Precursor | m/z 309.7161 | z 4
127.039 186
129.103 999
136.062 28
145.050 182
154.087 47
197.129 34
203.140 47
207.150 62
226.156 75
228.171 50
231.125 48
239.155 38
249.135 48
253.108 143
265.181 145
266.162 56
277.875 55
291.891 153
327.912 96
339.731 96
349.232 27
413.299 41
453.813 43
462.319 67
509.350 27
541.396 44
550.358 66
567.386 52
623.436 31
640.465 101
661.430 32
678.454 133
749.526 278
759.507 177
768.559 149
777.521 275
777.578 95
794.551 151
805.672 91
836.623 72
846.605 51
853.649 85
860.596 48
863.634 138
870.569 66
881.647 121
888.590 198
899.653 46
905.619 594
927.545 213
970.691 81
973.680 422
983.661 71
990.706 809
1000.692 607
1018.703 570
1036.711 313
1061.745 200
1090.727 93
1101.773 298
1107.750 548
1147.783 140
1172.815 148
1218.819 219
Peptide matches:
* KHKRKKVKLA - high
Modified residues: none | Formula: C56H106N20O11 | Calculated monoisotopic mass: 1234.8350 Da | Mass error: +0.2 ppm | Explained intensity: 19% | Source protein: Ubiquitin-ribosomal protein eS31 fusion protein (RPS27A, P62979) | Residues: 92-101 | Protein's organism: Homo sapiens | Observed mass: 1234.835 Da
Interpreted peaks: 203.140 = y2 +LA, 970.691 = y8, 1107.750 = y9 +H, 266.162 = b2 +KH, 550.358 = b4 +KR, 678.454 = b5 +K, 339.731 = b5^2, 905.619 = b7 +KV, 1090.727 = y9-NH3, 249.135 = b2-NH3, 661.430 = b5-NH3, 888.590 = b7-NH3

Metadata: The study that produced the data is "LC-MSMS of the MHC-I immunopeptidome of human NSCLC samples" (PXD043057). Sample origin: Homo sapiens. Sample details: material: lung tumor tissue; clinical group: non-small cell lung carcinoma; extract: MHC class I immunoprecipitation (W6/32), eluted peptides. Protease: none. Source instrument: orbitrap.